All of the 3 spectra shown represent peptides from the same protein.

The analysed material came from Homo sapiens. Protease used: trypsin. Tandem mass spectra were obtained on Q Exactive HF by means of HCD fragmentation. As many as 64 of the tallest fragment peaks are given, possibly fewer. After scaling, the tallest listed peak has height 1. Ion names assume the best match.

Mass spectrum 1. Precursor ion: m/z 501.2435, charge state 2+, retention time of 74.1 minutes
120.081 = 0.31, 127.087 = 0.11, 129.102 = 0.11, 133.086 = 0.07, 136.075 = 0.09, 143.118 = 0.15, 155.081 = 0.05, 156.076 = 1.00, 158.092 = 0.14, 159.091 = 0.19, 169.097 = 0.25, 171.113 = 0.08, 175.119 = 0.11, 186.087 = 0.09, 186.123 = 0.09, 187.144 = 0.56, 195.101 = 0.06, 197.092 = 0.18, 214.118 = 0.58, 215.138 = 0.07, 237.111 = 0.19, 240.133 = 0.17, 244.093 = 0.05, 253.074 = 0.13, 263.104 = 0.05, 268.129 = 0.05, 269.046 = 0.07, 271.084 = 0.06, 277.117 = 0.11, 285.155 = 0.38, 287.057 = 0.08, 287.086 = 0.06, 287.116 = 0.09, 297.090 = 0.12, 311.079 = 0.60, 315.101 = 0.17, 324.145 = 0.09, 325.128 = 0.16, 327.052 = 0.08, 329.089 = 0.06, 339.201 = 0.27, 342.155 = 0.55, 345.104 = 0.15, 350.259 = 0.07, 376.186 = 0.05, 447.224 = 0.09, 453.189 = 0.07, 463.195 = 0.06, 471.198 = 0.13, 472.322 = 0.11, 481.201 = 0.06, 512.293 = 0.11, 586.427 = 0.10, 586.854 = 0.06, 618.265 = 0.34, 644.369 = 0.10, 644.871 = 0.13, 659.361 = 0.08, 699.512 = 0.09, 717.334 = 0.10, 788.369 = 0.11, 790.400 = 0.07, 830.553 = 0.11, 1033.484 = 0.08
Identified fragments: 156.076 -> y1, 342.155 -> y2, 471.198 -> y3, 618.265 -> y4, 717.334 -> y5, 788.369 -> y6, 214.118 -> b2, 285.155 -> b3, 324.145 -> y2-H2O, 453.189 -> y3-H2O, 197.092 -> b2-NH3, 268.129 -> b3-NH3, 186.123 -> a2, 143.118 -> int. AV-CO, 158.092 -> int. NA-CO, 171.113 -> int. AV, 186.087 -> int. NA, 277.117 -> int. FE, 376.186 -> int. VFE, 447.224 -> int. AVFE, 463.195 -> int. FEW, 120.081 -> imm. F, 159.091 -> imm. W
Putative peptide: VNAVFEWH
Posterior probability: 99%
Close rivals: none found

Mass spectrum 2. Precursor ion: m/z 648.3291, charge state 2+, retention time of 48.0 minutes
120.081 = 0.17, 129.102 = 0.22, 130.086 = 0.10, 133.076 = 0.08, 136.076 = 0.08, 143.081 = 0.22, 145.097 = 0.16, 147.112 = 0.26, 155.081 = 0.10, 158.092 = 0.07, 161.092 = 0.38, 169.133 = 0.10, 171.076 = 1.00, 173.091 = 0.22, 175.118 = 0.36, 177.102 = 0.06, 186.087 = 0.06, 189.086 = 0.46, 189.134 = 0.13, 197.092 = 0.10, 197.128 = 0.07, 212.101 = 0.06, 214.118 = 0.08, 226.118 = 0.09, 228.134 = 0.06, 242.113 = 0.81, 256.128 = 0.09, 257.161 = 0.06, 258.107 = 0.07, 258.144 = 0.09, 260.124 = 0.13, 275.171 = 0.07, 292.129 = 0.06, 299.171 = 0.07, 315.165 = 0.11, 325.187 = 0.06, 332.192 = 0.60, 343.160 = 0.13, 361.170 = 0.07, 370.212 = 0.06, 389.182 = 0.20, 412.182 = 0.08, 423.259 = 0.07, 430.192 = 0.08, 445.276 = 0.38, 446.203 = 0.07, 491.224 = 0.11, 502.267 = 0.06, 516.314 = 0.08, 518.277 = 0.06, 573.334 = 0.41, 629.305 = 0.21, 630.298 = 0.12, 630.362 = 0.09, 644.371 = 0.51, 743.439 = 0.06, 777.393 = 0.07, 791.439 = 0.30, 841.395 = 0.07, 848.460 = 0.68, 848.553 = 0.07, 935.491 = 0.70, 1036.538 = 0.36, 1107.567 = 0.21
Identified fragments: 147.112 -> y1, 275.171 -> y2, 332.192 -> y3, 445.276 -> y4, 516.314 -> y5, 573.334 -> y6, 644.371 -> y7, 791.439 -> y8, 848.460 -> y9, 935.491 -> y10, 1036.538 -> y11, 1107.567 -> y12, 189.086 -> b2, 260.124 -> b3, 361.170 -> b4, 129.102 -> y1-H2O, 130.086 -> y1-NH3, 257.161 -> y2-H2O, 258.144 -> y2-NH3, 315.165 -> y3-NH3, 171.076 -> b2-H2O, 242.113 -> b3-H2O, 343.160 -> b4-H2O, 430.192 -> b5-H2O, 161.092 -> a2, 145.097 -> int. TA-CO, 155.081 -> int. TA-H2O, 158.092 -> int. GQ-CO, 173.091 -> int. TA, 186.087 -> int. GQ, 292.129 -> int. SGF, 299.171 -> int. IGQ, 120.081 -> imm. F
Putative peptide: STATSGFAGAIGQK
Posterior probability: 99%
Close rivals: none found

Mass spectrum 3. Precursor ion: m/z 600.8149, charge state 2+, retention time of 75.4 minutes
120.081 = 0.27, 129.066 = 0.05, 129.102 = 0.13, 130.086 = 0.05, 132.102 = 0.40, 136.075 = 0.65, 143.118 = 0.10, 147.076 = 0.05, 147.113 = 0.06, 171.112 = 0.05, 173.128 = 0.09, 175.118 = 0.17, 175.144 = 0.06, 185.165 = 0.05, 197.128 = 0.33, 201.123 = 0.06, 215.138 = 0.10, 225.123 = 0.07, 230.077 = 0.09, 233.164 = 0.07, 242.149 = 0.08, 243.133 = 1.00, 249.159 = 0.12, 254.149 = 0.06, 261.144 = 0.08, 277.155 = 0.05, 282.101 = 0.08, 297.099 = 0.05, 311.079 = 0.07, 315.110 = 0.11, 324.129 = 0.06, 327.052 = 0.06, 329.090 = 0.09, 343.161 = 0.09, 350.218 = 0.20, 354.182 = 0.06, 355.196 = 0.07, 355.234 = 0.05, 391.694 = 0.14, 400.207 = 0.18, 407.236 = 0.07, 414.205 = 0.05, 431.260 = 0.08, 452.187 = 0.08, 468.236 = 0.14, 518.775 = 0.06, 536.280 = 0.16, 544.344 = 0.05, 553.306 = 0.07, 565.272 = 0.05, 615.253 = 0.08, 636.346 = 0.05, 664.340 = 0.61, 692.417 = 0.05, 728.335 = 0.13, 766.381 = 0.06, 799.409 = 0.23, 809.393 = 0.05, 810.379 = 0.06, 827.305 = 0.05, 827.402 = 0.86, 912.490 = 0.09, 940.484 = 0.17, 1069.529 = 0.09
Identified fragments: 132.102 -> y1, 261.144 -> y2, 350.218 -> b3, 407.236 -> b4, 536.280 -> b5, 664.340 -> b6, 827.402 -> b7, 414.205 -> b7²⁺, 940.484 -> b8, 1069.529 -> b9, 243.133 -> y2-H2O, 809.393 -> b7-H2O, 810.379 -> b7-NH3, 185.165 -> a2, 636.346 -> a6, 799.409 -> a7, 912.490 -> a8, 249.159 -> int. YL-CO, 277.155 -> int. YL, 324.129 -> int. HGE, 452.187 -> int. HGEQ, 136.075 -> imm. Y
Putative peptide: VLHGEQYLEL
Posterior probability: 99%
Close rivals: none found

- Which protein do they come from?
  Peroxisomal multifunctional enzyme type 2 (HSD17B4, P51659).

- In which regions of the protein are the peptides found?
  STATSGFAGAIGQK (318-331), VLHGEQYLEL (404-413), VNAVFEWH (646-653).

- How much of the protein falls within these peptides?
  That is 32 of 736 residues, so 4%.